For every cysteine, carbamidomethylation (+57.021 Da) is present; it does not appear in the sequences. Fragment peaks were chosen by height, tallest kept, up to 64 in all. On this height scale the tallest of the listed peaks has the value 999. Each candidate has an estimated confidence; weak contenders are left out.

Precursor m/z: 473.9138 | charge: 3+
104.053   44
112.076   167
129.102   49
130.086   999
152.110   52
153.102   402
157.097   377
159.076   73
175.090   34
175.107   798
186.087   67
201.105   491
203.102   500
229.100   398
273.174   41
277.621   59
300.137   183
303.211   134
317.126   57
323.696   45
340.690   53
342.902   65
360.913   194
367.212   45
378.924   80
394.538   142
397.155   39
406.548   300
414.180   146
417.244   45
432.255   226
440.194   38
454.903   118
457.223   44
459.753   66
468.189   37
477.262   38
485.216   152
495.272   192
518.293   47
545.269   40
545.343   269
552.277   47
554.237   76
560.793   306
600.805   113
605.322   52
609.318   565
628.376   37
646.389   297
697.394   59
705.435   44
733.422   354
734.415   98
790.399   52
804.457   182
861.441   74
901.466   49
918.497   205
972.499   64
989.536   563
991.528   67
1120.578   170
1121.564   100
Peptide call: TTPMANASTIERK
Certainty: 99%
Molecular formula: C58H102N18O21S; Share of listed intensity explained: 76%; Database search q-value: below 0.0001; Source protein: Large ribosomal subunit protein uL13 (rplM, A0ABM5M3W6); Position in protein: 3-15; Taxon: Bacillus atrophaeus; Measured neutral mass: 1418.720 Da
Explained peaks:
y1-NH3: 130.086
a2: 175.107
y11^2: 609.318
y9: 989.536
b2: 203.102
internal-PM-CO: 201.105
internal-PM: 229.100
y6: 733.422
y10^2: 560.793
y11^3: 406.548
y5: 646.389
y4: 545.343
y3: 432.255
y8: 918.497
y9^2: 495.272
internal-PMA: 300.137
y7: 804.457
y10: 1120.578
internal-PMANA: 485.216
internal-PMAN: 414.180
y2: 303.211
y11-NH3^2: 600.805
internal-AS: 159.076
internal-AN: 186.087
y8^2: 459.753
y9-NH3: 972.499
internal-MAN: 317.126
y2^2: 152.110
y8-NH3: 901.466
y1-H2O: 129.102
y10-NH3^2: 552.277
y5^2: 323.696
y6^2: 367.212
immonium M: 104.053
y4^2: 273.174
y5-H2O: 628.376

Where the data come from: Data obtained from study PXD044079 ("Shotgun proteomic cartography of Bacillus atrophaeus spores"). organism=Bacillus atrophaeus ATCC 9372. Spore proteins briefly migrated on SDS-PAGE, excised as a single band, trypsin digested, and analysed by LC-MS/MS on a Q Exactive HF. The sample: strain: ATCC 9372; material: spores; extract: SDS-PAGE single band, trypsin digest. The enzyme used for digestion was trypsin. The peptides were measured on Q Exactive HF.